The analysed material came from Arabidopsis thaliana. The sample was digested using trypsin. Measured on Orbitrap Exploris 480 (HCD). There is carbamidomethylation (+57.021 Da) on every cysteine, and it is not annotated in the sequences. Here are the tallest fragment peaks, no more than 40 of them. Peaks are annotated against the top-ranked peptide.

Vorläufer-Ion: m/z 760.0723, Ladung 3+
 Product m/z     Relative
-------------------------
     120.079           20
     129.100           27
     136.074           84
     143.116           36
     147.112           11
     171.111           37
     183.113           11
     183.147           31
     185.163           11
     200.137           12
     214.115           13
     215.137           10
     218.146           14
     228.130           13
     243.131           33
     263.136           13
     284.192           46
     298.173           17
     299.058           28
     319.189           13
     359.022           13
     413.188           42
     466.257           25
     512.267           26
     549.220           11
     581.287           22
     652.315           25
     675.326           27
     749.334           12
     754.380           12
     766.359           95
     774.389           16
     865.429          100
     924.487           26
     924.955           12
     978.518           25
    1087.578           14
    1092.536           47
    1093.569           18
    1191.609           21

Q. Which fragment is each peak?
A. imm(F) at 120.08 | y(1)-18 at 129.10 | imm(Y) at 136.07 | a(2) at 143.12 | y(1) at 147.11 | b(2) at 171.11 | y(2)-18 at 200.14 | internal VN at 214.12 | internal IE-28 at 215.14 | y(2) at 218.15 | internal NL at 228.13 | internal IE at 243.13 | internal VY at 263.14 | b(3) at 284.19 | internal PIS at 298.17 | y(3) at 319.19 | y(4) at 466.26 | internal PISDV at 512.27 | y(5) at 581.29 | y(6) at 652.32 | internal PISDVY at 675.33 | y(7)-17 at 749.33 | p-17^3+ at 754.38 | y(7) at 766.36 | y(8) at 865.43 | b(9) at 924.49 | y(17)-17^2+ at 924.96 | y(9) at 978.52 | y(10) at 1092.54 | y(11) at 1191.61

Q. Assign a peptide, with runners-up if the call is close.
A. GIIEPISDVYVNLVNADFTAK
Reliability: 99%

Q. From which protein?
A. D-3-phosphoglycerate dehydrogenase 1, chloroplastic (PGDH1, O49485), residues 437 to 457 (shared; other genes: 1).